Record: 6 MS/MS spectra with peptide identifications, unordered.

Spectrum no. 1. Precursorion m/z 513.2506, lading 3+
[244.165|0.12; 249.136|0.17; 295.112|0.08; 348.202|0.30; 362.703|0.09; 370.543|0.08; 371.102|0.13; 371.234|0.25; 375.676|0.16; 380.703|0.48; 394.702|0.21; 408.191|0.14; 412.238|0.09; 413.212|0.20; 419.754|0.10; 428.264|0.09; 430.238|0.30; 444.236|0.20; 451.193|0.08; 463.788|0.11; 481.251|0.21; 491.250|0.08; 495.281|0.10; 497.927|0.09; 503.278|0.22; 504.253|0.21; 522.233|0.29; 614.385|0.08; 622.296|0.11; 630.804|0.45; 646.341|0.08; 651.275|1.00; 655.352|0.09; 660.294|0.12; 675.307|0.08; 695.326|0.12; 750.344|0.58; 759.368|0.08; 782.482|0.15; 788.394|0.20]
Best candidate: VKEGM[Oxidation]NIVEAM[Oxidation]ER (fairly high, 90%)
Cleavages seen: 5 of 12
Taxon: Homo sapiens
Neutral mass: 1536.730 Da
Residues whose order the peaks leave open: V1-N6, M11-R13
Labelled peaks:
ion	m/z
y(6)++	375.676
b(7)++	394.702
b(8)++	444.236
y(3)	451.193
y(4)	522.233
y(5)	651.275
b(6)	675.307
y(6)	750.344
b(7)	788.394

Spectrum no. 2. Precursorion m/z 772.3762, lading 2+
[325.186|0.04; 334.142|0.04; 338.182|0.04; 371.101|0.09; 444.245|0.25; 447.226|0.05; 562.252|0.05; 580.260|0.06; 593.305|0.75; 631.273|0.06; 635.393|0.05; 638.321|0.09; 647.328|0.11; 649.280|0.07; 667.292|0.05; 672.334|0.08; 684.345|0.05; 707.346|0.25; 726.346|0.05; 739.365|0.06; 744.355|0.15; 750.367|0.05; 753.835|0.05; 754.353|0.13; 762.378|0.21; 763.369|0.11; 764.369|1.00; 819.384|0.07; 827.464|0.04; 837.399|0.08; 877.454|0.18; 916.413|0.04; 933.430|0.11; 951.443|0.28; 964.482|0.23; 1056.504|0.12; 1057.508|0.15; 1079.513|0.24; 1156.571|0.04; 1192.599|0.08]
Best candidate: SYTLDSLGNPSAYR (high, 99%)
Cleavages seen: 9 of 13
Taxon: Homo sapiens
Neutral mass: 1542.738 Da
Residues whose order the peaks leave open: S1-Y2, P10-A12, Y13-R14
Labelled peaks:
ion	m/z
b(3)-H2O	334.142
y(2)	338.182
b(4)-H2O	447.226
b(5)-H2O	562.252
b(5)	580.260
y(5)	593.305
y(12)-H2O++	638.321
y(12)++	647.328
b(6)-H2O	649.280
b(6)	667.292
y(6)	707.346
prec-H2O++	763.369
y(7)	764.369
b(8)-H2O	819.384
b(8)	837.399
y(8)	877.454
b(9)-H2O	933.430
b(9)	951.443
y(9)	964.482
y(10)	1079.513
y(11)	1192.599

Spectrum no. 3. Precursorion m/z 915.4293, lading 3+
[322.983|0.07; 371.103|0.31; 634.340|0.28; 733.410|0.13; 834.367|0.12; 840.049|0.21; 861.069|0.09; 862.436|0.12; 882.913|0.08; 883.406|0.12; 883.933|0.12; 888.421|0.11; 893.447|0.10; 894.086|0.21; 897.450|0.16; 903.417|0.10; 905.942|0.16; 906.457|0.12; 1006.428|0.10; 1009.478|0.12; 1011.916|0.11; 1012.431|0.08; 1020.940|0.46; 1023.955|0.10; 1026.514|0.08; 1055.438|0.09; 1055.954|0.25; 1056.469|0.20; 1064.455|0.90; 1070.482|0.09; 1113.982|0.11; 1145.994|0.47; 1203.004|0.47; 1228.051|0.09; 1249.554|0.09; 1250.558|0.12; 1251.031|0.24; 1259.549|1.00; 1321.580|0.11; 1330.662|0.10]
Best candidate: LILNYSPRDEEEEM[Oxidation]M[Oxidation]EVSLDATK (fairly high, 90%)
Cleavages seen: 10 of 22
Taxon: Homo sapiens
Neutral mass: 2743.266 Da
Residues whose order the peaks leave open: P7-E11, E12-M14, S18-K23
Labelled peaks:
ion	m/z
y(6)	634.340
y(7)	733.410
y(8)	862.436
prec-CH4SO+++	894.086
b(16)++	1006.428
y(9)	1009.478
y(17)-H2O++	1011.916
y(17)-NH3++	1012.431
y(17)++	1020.940
y(18)-H2O++	1055.438
b(17)++	1055.954
y(18)++	1064.455
y(19)-CH4SO++	1113.982
y(19)++	1145.994
y(20)++	1203.004
y(21)-H2O++	1250.558
y(21)-NH3++	1251.031
y(21)++	1259.549
b(11)	1330.662

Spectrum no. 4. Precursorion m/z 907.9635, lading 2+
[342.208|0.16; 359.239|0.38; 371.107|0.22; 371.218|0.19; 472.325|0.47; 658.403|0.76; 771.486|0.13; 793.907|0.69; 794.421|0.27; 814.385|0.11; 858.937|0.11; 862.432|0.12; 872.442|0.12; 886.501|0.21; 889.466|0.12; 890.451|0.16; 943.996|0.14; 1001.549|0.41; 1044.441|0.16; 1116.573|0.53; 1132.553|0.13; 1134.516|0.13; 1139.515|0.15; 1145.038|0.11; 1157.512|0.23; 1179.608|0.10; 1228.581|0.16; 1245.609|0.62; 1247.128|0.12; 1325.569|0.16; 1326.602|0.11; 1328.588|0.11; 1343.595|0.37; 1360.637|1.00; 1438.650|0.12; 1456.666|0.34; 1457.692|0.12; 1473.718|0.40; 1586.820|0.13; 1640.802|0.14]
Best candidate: EVLLDEDDDLWIALR (high, 99%)
Cleavages seen: 12 of 14
Taxon: Homo sapiens
Neutral mass: 1813.912 Da
Residues whose order the peaks leave open: E1-V2, A13-L14
Labelled peaks:
ion	m/z
b(3)	342.208
y(3)	359.239
y(4)	472.325
y(5)	658.403
y(6)	771.486
y(13)++	793.907
b(7)	814.385
y(7)	886.501
y(8)	1001.549
b(9)	1044.441
y(9)	1116.573
b(10)-H2O	1139.515
b(10)	1157.512
y(10)-NH3	1228.581
y(10)	1245.609
b(11)-H2O	1325.569
b(11)	1343.595
y(11)	1360.637
b(12)-H2O	1438.650
b(12)	1456.666
y(12)	1473.718
y(13)	1586.820
b(14)	1640.802

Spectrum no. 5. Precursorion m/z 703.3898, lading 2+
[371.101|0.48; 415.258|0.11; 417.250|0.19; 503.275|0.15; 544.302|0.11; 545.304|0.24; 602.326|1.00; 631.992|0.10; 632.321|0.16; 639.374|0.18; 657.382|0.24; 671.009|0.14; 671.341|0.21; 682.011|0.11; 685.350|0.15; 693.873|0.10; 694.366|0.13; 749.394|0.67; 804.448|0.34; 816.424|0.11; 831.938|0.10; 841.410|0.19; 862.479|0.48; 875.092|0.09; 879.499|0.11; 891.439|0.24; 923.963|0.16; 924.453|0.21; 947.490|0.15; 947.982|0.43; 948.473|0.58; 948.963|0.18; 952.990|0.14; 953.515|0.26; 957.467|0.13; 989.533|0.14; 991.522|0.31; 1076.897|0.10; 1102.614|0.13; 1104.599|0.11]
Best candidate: STLLELFGQIER (high, 99%)
Cleavages seen: 8 of 11
Taxon: Homo sapiens
Neutral mass: 1404.765 Da
Residues whose order the peaks leave open: S1-L3, E11-R12
Labelled peaks:
ion	m/z
b(4)	415.258
y(3)	417.250
b(5)	544.302
y(4)	545.304
y(5)	602.326
b(6)-H2O	639.374
b(6)	657.382
y(6)	749.394
b(7)	804.448
y(7)	862.479
b(9)	989.533
y(8)	991.522
b(10)	1102.614
y(9)	1104.599

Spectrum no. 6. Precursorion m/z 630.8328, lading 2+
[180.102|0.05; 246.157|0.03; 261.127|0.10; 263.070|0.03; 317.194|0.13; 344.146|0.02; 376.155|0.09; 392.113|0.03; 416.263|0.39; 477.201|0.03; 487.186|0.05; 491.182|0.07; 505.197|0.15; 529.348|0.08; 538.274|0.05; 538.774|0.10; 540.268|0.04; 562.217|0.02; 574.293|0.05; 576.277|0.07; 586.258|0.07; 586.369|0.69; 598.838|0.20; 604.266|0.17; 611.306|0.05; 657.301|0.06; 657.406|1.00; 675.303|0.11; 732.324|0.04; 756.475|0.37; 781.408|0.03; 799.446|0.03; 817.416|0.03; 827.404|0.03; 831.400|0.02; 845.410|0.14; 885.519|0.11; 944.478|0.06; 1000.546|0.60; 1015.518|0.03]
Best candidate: LM[Oxidation]DEVAGIVAAR (high, 99%)
Cleavages seen: 10 of 11
Taxon: Homo sapiens
Neutral mass: 1259.651 Da
Residues whose order the peaks leave open: A11-R12
Labelled peaks:
ion	m/z
y(2)	246.157
b(2)	261.127
int(M[Oxidation]D)	263.070
y(3)	317.194
int(DEV)	344.146
b(3)	376.155
int(M[Oxidation]DE)	392.113
y(4)	416.263
a(4)	477.201
b(4)-H2O	487.186
int(M[Oxidation]DEV)	491.182
b(4)	505.197
y(5)	529.348
b(5)-CH4SO	540.268
y(11)++	574.293
b(5)-H2O	586.258
y(6)	586.369
prec-CH4SO++	598.838
b(5)	604.266
b(6)-CH4SO	611.306
y(7)	657.406
b(6)	675.303
b(7)	732.324
y(8)	756.475
b(8)-CH4SO	781.408
a(8)	817.416
b(8)-H2O	827.404
b(8)	845.410
y(9)	885.519
b(9)	944.478
y(10)	1000.546
b(10)	1015.518

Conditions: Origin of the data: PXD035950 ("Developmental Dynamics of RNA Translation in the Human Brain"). The sample was obtained from Homo sapiens. The peptides come from proteins digested with trypsin. Mass spectrometer: LTQ Orbitrap Velos. Fragmentation method: CID.